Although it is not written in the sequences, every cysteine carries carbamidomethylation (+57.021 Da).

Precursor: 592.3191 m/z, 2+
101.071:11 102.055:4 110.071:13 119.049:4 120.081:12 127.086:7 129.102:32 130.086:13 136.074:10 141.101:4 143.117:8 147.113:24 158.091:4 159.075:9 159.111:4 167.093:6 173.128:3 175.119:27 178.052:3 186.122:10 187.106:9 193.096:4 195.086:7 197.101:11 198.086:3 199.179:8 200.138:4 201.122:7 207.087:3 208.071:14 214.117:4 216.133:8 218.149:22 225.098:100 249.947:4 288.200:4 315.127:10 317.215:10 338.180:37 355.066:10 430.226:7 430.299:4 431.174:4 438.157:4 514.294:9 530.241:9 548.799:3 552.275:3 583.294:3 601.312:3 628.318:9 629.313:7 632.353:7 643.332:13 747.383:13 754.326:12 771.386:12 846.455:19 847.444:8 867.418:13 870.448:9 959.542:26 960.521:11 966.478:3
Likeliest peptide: SHLVDSDLVAK [0.99]
Modified residues: none | Monoisotopic mass: 1182.6245 Da | Bond coverage: 9 of 10 | Protein: Dolichyl-phosphate beta-glucosyltransferase (alg5, Q54J42) | Location: 205-215 | Precursor neutral mass: 1182.624 Da | Order not shown by the fragments: S6-D7
Assigned peaks:
101.071 11 ?
102.055 4 ?
110.071 13 imm H
119.049 4 ?
120.081 12 ?
127.086 7 ?
129.102 32 y_1-18
130.086 13 y_1-17
136.074 10 ?
141.101 4 ?
143.117 8 ?
147.113 24 y_1
158.091 4 ?
159.075 9 ?
159.111 4 ?
167.093 6 ?
173.128 3 ?
175.119 27 ?
178.052 3 ?
186.122 10 ?
187.106 9 ?
193.096 4 ?
195.086 7 ?
197.101 11 a_2
198.086 3 ?
199.179 8 ?
200.138 4 y_2-18
201.122 7 y_2-17
207.087 3 b_2-18
208.071 14 ?
214.117 4 ?
216.133 8 ?
218.149 22 y_2
225.098 100 b_2
249.947 4 ?
288.200 4 ?
315.127 10 ?
317.215 10 y_3
338.180 37 b_3
355.066 10 ?
430.226 7 ?
430.299 4 y_4
431.174 4 int DSDL
438.157 4 ?
514.294 9 ?
530.241 9 ?
548.799 3 y_10^2+
552.275 3 b_5
583.294 3 ?
601.312 3 ?
628.318 9 ?
629.313 7 ?
632.353 7 y_6
643.332 13 ?
747.383 13 y_7
754.326 12 b_7
771.386 12 ?
846.455 19 y_8
847.444 8 ?
867.418 13 b_8
870.448 9 ?
959.542 26 y_9
960.521 11 ?
966.478 3 b_9

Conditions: Species in the dataset: Dictyostelium discoideum and Salmonella enterica subsp. enterica serovar Typhimurium str. 14028S. Sample details: fraction: gel slice 7. Enzyme used for proteolysis: trypsin. For these measurements the instrument was Q Exactive and fragmentation was done by HCD.